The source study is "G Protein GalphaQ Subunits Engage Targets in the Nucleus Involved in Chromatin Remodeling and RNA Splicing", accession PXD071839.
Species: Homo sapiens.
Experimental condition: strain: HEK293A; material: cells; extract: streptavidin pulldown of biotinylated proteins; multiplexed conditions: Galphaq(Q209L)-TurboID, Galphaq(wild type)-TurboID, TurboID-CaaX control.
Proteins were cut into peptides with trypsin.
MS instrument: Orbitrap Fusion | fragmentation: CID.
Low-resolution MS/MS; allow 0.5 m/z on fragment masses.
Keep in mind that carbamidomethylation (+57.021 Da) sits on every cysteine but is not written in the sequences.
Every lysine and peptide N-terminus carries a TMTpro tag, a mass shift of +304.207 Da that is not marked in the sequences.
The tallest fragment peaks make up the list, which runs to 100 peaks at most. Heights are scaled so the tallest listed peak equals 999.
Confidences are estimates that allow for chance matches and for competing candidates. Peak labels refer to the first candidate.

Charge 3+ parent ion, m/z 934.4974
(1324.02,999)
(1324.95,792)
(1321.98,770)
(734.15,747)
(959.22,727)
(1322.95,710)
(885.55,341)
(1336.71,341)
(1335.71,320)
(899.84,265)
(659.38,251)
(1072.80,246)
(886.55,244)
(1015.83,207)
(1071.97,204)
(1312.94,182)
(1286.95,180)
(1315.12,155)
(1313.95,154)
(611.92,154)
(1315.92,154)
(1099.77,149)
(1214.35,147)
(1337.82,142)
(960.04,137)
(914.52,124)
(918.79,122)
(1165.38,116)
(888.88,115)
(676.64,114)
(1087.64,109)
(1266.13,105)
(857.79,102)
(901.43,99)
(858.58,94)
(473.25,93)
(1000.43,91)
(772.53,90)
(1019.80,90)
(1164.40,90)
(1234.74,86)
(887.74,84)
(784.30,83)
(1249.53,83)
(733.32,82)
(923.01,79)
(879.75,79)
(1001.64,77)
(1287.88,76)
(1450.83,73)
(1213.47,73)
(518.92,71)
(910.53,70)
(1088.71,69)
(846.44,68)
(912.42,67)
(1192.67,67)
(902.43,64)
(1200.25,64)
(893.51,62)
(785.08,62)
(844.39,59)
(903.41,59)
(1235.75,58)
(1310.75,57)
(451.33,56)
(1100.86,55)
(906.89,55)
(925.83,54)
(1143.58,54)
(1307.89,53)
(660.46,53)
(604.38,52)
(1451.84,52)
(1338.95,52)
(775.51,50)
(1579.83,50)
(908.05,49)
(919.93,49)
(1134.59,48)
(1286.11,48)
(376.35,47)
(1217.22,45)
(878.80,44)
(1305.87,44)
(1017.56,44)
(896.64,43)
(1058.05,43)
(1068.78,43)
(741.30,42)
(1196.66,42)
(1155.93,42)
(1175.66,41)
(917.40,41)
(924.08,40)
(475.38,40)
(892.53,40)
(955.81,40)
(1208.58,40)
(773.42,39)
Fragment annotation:
- b8^2+, 734.15
- b12^2+, 959.22
- y7, 885.55
- y11, 1335.71
- y5, 659.38
- y7 isotope, 886.55
- b13^2+, 1015.83
- b14^2+, 1071.97
- b6^2+, 611.92
- y16^2+, 1099.77
- b15^2+, 1165.38
- b7^2+, 676.64
- y9, 1087.64
- b17^2+, 1266.13
- b11^2+, 901.43
- y4, 473.25
- y8, 1000.43
- y6, 772.53
- b4-NH3, 1019.80
- y17^2+, 1164.40
- y10, 1234.74
- b9^2+, 784.30
- y12, 1450.83
- b4^2+, 518.92
- y9 isotope, 1088.71
- y10 isotope, 1235.75
- y5 isotope, 660.46
- b3, 604.38
- y12 isotope, 1451.84
- y13, 1579.83
- b1, 376.35
- b2, 475.38
- y6 isotope, 773.42
Interpretation: AVEKGEEDTFSDLIWSNPR (firm)
Mods: only the fixed ones
Elemental formula: C112[13C]14H195N27[15N]4O40
Precursor error: +6.2 ppm
Cleavages seen: 15 of 18
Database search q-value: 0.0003
Organism: Homo sapiens